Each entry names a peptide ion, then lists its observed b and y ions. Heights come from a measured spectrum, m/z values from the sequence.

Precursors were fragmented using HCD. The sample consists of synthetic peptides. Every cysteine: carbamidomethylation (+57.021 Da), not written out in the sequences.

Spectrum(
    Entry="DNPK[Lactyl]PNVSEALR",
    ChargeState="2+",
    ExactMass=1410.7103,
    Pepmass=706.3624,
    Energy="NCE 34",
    ions={175.119: (3, "y(1)"), 230.077: (7, "b(2)"), 288.203: (1, "y(2)"), 327.130: (2, "b(3)"), 359.240: (2, "y(3)"), 443.243: (2, "y(8)++"), 488.283: (1, "y(4)"), 527.246: (2, "b(4)"), 543.301: (3, "y(9)++"), 575.315: (4, "y(5)"), 591.828: (10, "y(10)++"), 674.383: (2, "y(6)"), 788.426: (3, "y(7)"), 885.479: (100, "y(8)"), 1085.595: (5, "y(9)"), 1182.648: (9, "y(10)")}
)

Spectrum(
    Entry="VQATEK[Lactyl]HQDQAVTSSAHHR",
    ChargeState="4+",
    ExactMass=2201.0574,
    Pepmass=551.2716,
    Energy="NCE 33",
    ions={175.119: (13, "y(1)"), 228.134: (38, "b(2)"), 299.171: (8, "b(3)"), 312.178: (15, "y(2)"), 347.673: (8, "y(6)++"), 398.196: (18, "y(7)++"), 447.731: (10, "y(8)++"), 449.237: (11, "y(3)"), 520.274: (11, "y(4)"), 607.306: (18, "y(5)"), 635.305: (7, "y(16)+++"), 658.984: (13, "y(17)+++"), 694.338: (54, "y(6)"), 737.351: (20, "y(13)++"), 795.386: (100, "y(7)"), 894.454: (18, "y(8)"), 965.491: (13, "y(9)")}
)

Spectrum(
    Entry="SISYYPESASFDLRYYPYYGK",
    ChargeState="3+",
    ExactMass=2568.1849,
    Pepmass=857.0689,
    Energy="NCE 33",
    ions={147.113: (26, "y(1)"), 201.123: (100, "b(2)"), 204.134: (68, "y(2)"), 288.155: (51, "b(3)"), 367.198: (79, "y(3)"), 451.219: (6, "b(4)"), 530.261: (11, "y(4)"), 611.816: (14, "y(9)++"), 614.282: (3, "b(5)"), 627.314: (83, "y(5)"), 786.380: (6, "y(12)++"), 790.377: (11, "y(6)"), 865.415: (24, "y(14)++"), 929.936: (18, "y(15)++"), 953.440: (5, "y(7)"), 978.462: (94, "y(16)++"), 1059.994: (19, "y(17)++"), 1109.542: (10, "y(8)"), 1185.042: (4, "y(19)++"), 1222.625: (46, "y(9)"), 1337.652: (12, "y(10)"), 1484.721: (11, "y(11)"), 1571.753: (24, "y(12)"), 1642.790: (10, "y(13)"), 1729.822: (18, "y(14)"), 1858.865: (7, "y(15)"), 1955.917: (9, "y(16)")}
)

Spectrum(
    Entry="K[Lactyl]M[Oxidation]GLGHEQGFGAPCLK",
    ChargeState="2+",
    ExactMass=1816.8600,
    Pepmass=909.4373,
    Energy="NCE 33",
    ions={147.113: (33, "y(1)"), 260.197: (55, "y(2)"), 348.159: (20, "b(2)"), 405.180: (35, "b(3)"), 645.339: (19, "y(6)"), 650.809: (13, "y(12)++"), 712.345: (19, "b(6)"), 969.446: (20, "b(8)"), 1300.610: (46, "y(12)"), 1301.594: (100, "b(12)")}
)

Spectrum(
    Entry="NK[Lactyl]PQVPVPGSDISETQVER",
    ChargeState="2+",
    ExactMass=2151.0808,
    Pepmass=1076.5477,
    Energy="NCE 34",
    ions={175.119: (21, "y(1)"), 304.162: (7, "y(2)"), 315.166: (45, "b(2)"), 412.219: (7, "b(3)"), 540.278: (9, "b(4)"), 632.336: (10, "y(5)"), 639.346: (11, "b(5)"), 659.318: (15, "y(12)++"), 757.378: (4, "y(14)++"), 806.912: (4, "y(15)++"), 961.495: (14, "y(8)"), 1076.573: (12, "b(10)"), 1220.575: (4, "y(11)"), 1317.628: (57, "y(12)"), 1513.749: (100, "y(14)"), 1612.818: (10, "y(15)"), 1837.929: (12, "y(17)")}
)

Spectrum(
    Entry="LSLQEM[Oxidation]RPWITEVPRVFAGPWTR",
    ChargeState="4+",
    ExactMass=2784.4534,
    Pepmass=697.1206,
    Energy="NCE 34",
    ions={175.119: (67, "y(1)"), 201.123: (87, "b(2)"), 344.182: (23, "y(6)++"), 442.266: (8, "b(4)"), 467.251: (10, "y(8)++"), 593.828: (31, "y(10)++"), 616.320: (8, "y(5)"), 643.362: (100, "y(11)++"), 687.357: (8, "y(6)"), 690.046: (10, "y(17)+++"), 707.883: (23, "y(12)++"), 739.058: (38, "y(18)+++"), 758.407: (79, "y(13)++"), 775.412: (13, "b(20)+++"), 782.072: (64, "y(19)+++"), 814.949: (21, "y(14)++"), 824.758: (74, "y(20)+++"), 834.426: (23, "y(7)"), 862.453: (54, "y(21)+++"), 871.121: (95, "b(22)+++"), 891.464: (92, "y(22)+++"), 933.494: (28, "y(8)"), 956.515: (54, "y(16)++")}
)

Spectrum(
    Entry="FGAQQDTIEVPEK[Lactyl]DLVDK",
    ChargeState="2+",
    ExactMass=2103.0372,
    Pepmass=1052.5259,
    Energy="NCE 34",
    ions={147.113: (7, "y(1)"), 205.097: (26, "b(2)"), 262.140: (17, "y(2)"), 276.134: (16, "b(3)"), 361.208: (8, "y(3)"), 404.193: (18, "b(4)"), 474.292: (16, "y(4)"), 532.251: (6, "b(5)"), 589.319: (14, "y(5)"), 647.278: (6, "b(6)"), 748.326: (4, "b(7)"), 789.435: (14, "y(6)"), 861.410: (2, "b(8)"), 918.478: (4, "y(7)"), 990.453: (3, "b(9)"), 1015.531: (100, "y(8)"), 1089.521: (2, "b(10)"), 1114.599: (23, "y(9)"), 1243.642: (20, "y(10)"), 1356.726: (8, "y(11)"), 1457.773: (9, "y(12)"), 1572.800: (7, "y(13)")}
)

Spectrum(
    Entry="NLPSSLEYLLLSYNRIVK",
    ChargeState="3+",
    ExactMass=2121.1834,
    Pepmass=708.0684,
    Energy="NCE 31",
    ions={147.113: (6, "y(1)"), 228.134: (21, "b(2)"), 246.181: (3, "y(2)"), 325.187: (2, "b(3)"), 440.256: (2, "y(7)++"), 496.798: (2, "y(8)++"), 553.340: (2, "y(9)++"), 629.409: (5, "y(5)"), 691.414: (2, "y(11)++"), 755.935: (5, "y(12)++"), 792.473: (9, "y(6)"), 812.477: (5, "y(13)++"), 855.993: (16, "y(14)++"), 879.505: (29, "y(7)"), 899.509: (27, "y(15)++"), 948.035: (100, "y(16)++"), 992.589: (23, "y(8)"), 1105.673: (18, "y(9)"), 1218.757: (9, "y(10)"), 1381.820: (7, "y(11)"), 1510.863: (4, "y(12)")}
)

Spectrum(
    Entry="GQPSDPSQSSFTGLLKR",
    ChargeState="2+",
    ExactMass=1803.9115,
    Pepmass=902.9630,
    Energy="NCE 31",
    ions={175.119: (15, "y(1)"), 186.087: (23, "b(2)"), 303.214: (2, "y(2)"), 416.298: (7, "y(3)"), 485.199: (2, "b(5)"), 568.825: (1, "y(10)++"), 586.404: (6, "y(5)"), 612.341: (4, "y(11)++"), 660.867: (76, "y(12)++"), 687.451: (8, "y(6)"), 718.381: (13, "y(13)++"), 761.897: (3, "y(14)++"), 810.423: (100, "y(15)++"), 834.520: (7, "y(7)"), 921.552: (15, "y(8)"), 1008.584: (24, "y(9)"), 1136.642: (6, "y(10)"), 1223.674: (7, "y(11)"), 1320.727: (54, "y(12)"), 1435.754: (2, "y(13)"), 1522.786: (2, "y(14)"), 1619.839: (5, "y(15)")}
)

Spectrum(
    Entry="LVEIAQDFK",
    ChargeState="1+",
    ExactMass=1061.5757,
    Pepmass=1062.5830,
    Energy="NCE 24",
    ions={342.202: (24, "b(3)"), 409.208: (15, "y(3)"), 455.286: (21, "b(4)"), 526.324: (30, "b(5)"), 537.267: (45, "y(4)"), 608.304: (61, "y(5)"), 654.382: (22, "b(6)"), 721.388: (52, "y(6)"), 769.409: (100, "b(7)"), 850.430: (34, "y(7)"), 916.477: (47, "b(8)")}
)